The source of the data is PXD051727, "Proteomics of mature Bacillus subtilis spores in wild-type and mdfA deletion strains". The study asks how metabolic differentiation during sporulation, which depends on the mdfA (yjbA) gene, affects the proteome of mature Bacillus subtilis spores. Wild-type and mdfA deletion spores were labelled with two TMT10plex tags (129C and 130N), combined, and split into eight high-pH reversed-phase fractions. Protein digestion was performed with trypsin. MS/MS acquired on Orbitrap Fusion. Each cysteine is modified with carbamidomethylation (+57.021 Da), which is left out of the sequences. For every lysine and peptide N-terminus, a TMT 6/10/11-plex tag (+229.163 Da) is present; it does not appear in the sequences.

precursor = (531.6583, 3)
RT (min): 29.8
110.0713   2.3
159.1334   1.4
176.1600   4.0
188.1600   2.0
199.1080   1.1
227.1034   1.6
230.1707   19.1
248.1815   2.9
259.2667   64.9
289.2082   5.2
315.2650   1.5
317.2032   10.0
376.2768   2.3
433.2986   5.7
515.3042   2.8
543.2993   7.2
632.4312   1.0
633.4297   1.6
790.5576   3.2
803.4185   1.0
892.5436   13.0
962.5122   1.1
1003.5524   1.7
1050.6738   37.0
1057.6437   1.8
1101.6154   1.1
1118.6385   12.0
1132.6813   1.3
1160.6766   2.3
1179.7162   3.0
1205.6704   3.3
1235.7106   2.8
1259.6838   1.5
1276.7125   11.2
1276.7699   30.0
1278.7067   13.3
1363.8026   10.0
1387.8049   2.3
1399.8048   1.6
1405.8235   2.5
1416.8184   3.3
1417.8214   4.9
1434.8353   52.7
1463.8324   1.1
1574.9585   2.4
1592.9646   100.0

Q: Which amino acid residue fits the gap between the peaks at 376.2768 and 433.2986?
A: gap=57.0218; residue=glycine (G); residue mass=57.0215

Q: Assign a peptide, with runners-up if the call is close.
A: SPEPYKGK
Confidence in the match: 99%

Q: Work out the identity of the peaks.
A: 1592.9646 = precursor, 1050.6738 = y5, 1276.7699 = y7, 230.1707 = whole tag, 317.2032 = b1, 543.2993 = b3, 433.2986 = y2, 289.2082 = a1, 790.5576 = y3, 1179.7162 = y6, 515.3042 = a3, 376.2768 = y1, 1160.6766 = b6, 1132.6813 = a6, 803.4185 = b5